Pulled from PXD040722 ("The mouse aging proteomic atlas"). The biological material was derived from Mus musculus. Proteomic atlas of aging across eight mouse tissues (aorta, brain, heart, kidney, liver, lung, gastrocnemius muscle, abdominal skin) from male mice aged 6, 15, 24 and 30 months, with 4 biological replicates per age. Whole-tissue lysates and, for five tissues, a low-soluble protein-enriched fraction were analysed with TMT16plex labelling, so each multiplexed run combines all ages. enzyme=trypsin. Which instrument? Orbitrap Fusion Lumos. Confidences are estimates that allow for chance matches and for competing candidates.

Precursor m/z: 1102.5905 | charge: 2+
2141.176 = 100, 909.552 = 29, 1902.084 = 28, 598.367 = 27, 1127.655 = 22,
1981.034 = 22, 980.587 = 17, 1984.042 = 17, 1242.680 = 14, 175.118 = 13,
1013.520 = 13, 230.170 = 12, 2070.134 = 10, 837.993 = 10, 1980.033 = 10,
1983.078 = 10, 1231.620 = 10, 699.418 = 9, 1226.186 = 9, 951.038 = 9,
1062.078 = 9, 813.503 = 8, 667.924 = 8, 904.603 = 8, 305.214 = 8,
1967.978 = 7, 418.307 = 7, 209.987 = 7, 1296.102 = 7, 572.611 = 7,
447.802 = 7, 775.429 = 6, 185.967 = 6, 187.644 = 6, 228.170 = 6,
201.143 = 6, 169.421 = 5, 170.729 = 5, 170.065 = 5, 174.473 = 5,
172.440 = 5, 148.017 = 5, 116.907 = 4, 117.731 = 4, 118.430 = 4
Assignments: 175.118 (y1) | 305.214 (whole tag) | 598.367 (y5) | 699.418 (y6) | 837.993 (y12++) | 909.552 (y8) | 951.038 (y14++) | 980.587 (y9) | 1013.520 (b6-CH4SO) | 1127.655 (y10) | 1231.620 (b8-CH4SO) | 1242.680 (y11)
First choice: [+42.0106]-M[+15.9949]NPEK[+304.2071]DFAPLTPNIVR (0.99)
Calculated monoisotopic mass: 2203.1632 Da
Mass error: +1.5 ppm
Share of listed intensity explained: 33%
Backbone bonds with an ion: 9 of 15
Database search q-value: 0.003
Protein match: Protein VAC14 homolog (Vac14, Q80WQ2)
Residues: 1-16
Species: Mus musculus
Neutral mass: 2203.166 Da
Order taken from the database: M1-N2, P3-E4, P9-L10, P12-V15